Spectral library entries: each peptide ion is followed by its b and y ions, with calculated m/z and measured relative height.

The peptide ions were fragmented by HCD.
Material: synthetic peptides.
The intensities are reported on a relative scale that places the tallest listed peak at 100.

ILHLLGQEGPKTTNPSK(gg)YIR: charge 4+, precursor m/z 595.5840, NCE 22
175.119;9(y1)  227.175;12(b2)  288.203;9(y2)  347.206;5(y4^2+)  364.234;18(b3)  439.248;75(y6^2+)  451.266;28(y3)  477.318;6(b4)  492.604;9(y12^3+)  562.977;9(b16^3+)
597.317;25(y9^2+)  635.006;20(y16^3+)  643.690;7(b17^3+)  672.701;19(y17^3+)  693.404;33(y4)  718.387;53(y18^3+)  751.920;100(b14^2+)  780.436;8(y5)  843.962;7(b16^2+)  904.525;8(b8)

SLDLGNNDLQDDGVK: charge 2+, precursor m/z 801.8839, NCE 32
147.113;11(y1)  201.123;60(b2)  246.181;3(y2)  303.203;21(y3)  316.150;100(b3)  418.230;18(y4)  429.234;3(b4)  486.256;3(b5)  533.257;27(y5)  661.315;25(y6)
774.399;27(y7)  829.369;2(b8)  889.426;23(y8)  1003.469;25(y9)  1117.512;20(y10)  1174.533;76(y11)  1287.618;13(y12)  1402.645;16(y13)

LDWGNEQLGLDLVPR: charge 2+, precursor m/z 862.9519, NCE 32
175.119;15(y1)  229.118;6(b2)  272.172;100(y2)  371.240;19(y3)  415.198;2(b3)  472.219;7(b4)  484.324;32(y4)  586.262;3(b5)  599.351;22(y5)  712.435;7(y6)
715.305;6(b6)  748.896;4(y13^2+)  769.457;78(y7)  843.363;6(b7)  882.541;45(y8)  956.447;4(b8)  1010.599;31(y9)  1013.469;4(b9)  1139.642;18(y10)  1253.685;12(y11)
1310.706;31(y12)  1496.786;3(y13)

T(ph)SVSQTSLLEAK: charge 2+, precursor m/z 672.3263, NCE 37
147.113;29(y1)  218.150;46(y2)  347.193;20(y3)  368.122;4(b3)  460.277;28(y4)  573.361;12(y5)  660.393;23(y6)  761.440;42(y7)  889.499;19(y8)  976.531;100(y9)
1075.599;6(y10)  1162.631;9(y11)

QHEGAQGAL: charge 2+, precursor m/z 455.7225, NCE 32
132.102;100(y1)  203.139;36(y2)  260.160;6(y3)  266.125;8(b2)  326.146;22(b6^2+)  354.657;7(b7^2+)  395.167;31(b3)  452.189;8(b4)  523.226;33(b5)  651.284;28(b6)
708.306;64(b7)  779.343;28(b8)

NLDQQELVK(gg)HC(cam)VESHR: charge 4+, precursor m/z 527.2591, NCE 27
175.119;9(y1)  228.134;22(b2)  343.161;4(b3)  389.521;3(y8^3+)  394.179;5(y6^2+)  399.210;13(y3)  422.544;4(y9^3+)  460.238;7(y10^3+)  462.709;19(y7^2+)  503.253;8(y11^3+)
528.253;16(y4)  545.939;8(y12^3+)  583.778;41(y8^2+)  588.625;14(y13^3+)  599.278;6(b5)  626.967;100(y14^3+)  633.312;48(y9^2+)  664.662;18(y15^3+)  689.854;41(y10^2+)  754.375;39(y11^2+)
787.352;12(y6)  818.405;35(y12^2+)  924.410;9(y7)

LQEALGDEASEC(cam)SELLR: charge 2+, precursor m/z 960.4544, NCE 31
175.119;16(y1)  242.150;56(b2)  288.203;6(y2)  371.193;30(b3)  401.287;8(y3)  442.230;24(b4)  530.330;2(y4)  555.314;4(b5)  612.335;1(b6)  617.362;6(y5)
727.362;1(b7)  739.843;2(y13^2+)  775.362;1(y14^2+)  777.392;16(y6)  906.435;12(y7)  993.467;35(y8)  1064.504;30(y9)  1193.547;29(y10)  1308.574;20(y11)  1365.595;100(y12)
1478.679;37(y13)  1549.716;22(y14)  1678.759;20(y15)

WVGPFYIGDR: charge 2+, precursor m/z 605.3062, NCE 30
175.119;7(y1)  286.155;12(b2)  343.176;3(b3)  347.167;8(y3)  434.222;7(y7^2+)  460.251;9(y4)  462.732;5(y8^2+)  623.315;12(y5)  770.383;7(y6)  867.436;21(y7)
924.457;100(y8)  1023.526;13(y9)

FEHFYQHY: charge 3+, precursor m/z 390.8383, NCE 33
182.081;19(y1)  207.592;2(b3^2+)  277.118;2(b2)  319.140;100(y2)  414.177;70(b3)  447.199;10(y3)  447.698;23(y6^2+)  512.220;4(y7^2+)  561.246;7(b4)  610.262;22(y4)
724.309;5(b5)  757.330;27(y5)

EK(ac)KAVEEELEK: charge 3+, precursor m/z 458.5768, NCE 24
147.113;29(y1)  259.645;2(y4^2+)  276.155;28(y2)  299.682;4(b5^2+)  300.155;3(b2)  324.166;4(y5^2+)  364.203;4(b6^2+)  388.687;6(y6^2+)  389.239;39(y3)  428.250;6(b3)
438.221;4(y7^2+)  493.245;4(b8^2+)  499.287;6(b4)  518.282;53(y4)  537.787;29(y9^2+)  549.787;3(b9^2+)  598.356;5(b5)  622.840;12(y10^2+)  647.325;100(y5)  727.398;3(b6)
776.367;77(y6)  875.436;3(y7)  946.473;2(y8)  985.484;2(b8)

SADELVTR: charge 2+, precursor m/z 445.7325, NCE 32
159.076;34(b2)  175.119;12(y1)  274.103;16(b3)  276.167;16(y2)  375.235;33(y3)  403.146;3(b4)  488.319;45(y4)  617.362;39(y5)  732.389;100(y6)  803.426;9(y7)

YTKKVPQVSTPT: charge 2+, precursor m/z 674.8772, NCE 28
217.118;100(y2)  265.118;3(b2)  318.166;10(y3)  393.213;1(b3)  405.198;2(y4)  472.782;3(b8^2+)  516.298;2(b9^2+)  521.308;6(b4)  542.822;3(y10^2+)  566.822;17(b10^2+)
593.346;4(y11^2+)  615.348;2(b11^2+)  620.377;25(b5)  729.378;13(y7)  828.446;2(y8)  845.488;2(b7)  944.556;9(b8)  956.541;2(y9)  1031.588;5(b9)  1084.636;2(y10)
1132.636;29(b10)

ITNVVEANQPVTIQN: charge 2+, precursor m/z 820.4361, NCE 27
133.061;24(y1)  215.139;18(b2)  261.119;100(y2)  329.182;22(b3)  374.203;22(y3)  428.250;39(b4)  475.251;18(y4)  527.319;19(b5)  656.361;21(b6)  671.372;82(y6)
727.398;24(b7)  799.431;9(y7)  841.441;15(b8)  913.474;7(y8)  969.500;67(b9)  1165.621;12(b11)  1266.669;45(b12)